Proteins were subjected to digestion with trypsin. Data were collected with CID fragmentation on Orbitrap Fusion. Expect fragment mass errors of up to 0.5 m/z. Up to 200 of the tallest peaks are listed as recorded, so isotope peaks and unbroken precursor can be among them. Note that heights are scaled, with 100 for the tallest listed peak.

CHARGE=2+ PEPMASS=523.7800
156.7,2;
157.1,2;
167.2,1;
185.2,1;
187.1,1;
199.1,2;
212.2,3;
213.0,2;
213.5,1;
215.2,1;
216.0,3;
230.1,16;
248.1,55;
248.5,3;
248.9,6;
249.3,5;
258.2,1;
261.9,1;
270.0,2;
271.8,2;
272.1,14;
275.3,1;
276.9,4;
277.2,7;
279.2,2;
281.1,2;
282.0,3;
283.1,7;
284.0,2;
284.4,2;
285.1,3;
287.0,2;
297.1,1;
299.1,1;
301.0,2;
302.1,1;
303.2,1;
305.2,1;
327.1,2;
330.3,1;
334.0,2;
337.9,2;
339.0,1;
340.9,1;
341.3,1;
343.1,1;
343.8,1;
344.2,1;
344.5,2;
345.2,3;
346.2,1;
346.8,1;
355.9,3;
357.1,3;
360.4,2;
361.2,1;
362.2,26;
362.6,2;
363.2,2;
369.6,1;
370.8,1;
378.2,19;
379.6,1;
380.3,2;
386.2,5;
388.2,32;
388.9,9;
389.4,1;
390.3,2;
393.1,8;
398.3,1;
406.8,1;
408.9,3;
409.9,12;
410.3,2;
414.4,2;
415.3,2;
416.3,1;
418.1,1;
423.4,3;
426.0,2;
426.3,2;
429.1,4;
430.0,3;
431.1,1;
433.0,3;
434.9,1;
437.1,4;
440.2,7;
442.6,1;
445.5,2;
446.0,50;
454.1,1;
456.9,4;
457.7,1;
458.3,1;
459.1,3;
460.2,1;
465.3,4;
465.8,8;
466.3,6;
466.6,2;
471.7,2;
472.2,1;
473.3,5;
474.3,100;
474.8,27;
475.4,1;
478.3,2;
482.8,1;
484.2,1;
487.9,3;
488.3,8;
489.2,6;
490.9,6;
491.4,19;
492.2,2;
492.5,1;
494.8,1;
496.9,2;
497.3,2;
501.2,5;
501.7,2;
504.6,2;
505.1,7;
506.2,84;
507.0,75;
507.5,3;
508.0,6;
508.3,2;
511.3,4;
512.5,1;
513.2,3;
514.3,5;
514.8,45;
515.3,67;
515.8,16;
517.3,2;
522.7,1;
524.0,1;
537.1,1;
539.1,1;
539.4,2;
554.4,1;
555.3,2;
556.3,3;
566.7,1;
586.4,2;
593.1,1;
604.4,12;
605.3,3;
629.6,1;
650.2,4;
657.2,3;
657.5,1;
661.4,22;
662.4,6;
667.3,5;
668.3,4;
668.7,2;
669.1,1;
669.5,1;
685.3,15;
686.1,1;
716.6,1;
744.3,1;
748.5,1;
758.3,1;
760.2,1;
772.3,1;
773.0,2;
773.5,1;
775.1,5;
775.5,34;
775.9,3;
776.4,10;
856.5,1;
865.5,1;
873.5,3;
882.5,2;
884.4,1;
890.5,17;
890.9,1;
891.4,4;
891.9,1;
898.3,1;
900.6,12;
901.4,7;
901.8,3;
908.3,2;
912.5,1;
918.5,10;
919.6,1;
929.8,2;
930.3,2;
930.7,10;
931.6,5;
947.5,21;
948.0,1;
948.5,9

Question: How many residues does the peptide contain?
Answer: 10 residues in total.

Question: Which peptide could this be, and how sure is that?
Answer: VGDNGLESKK
Reliability: 0.99
Also possible: none

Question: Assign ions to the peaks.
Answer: 474.3 (y9++ or y4-NH3), 446.0 (y8++), 514.8 (parent-H2O++), 775.5 (y7), 388.2 (y7++), 362.2 (y3), 661.4 (y6), 947.5 (y9), 491.4 (y4), 890.5 (y8), 685.3 (b7), 272.1 (b3), 900.6 (b9), 604.4 (y5), 662.4 (y6 iso1), 473.3 (y4-H2O), 386.2 (b4), 667.3 (b7-H2O), 556.3 (b6), 605.3 (y5 iso1), 686.1 (b7 iso1)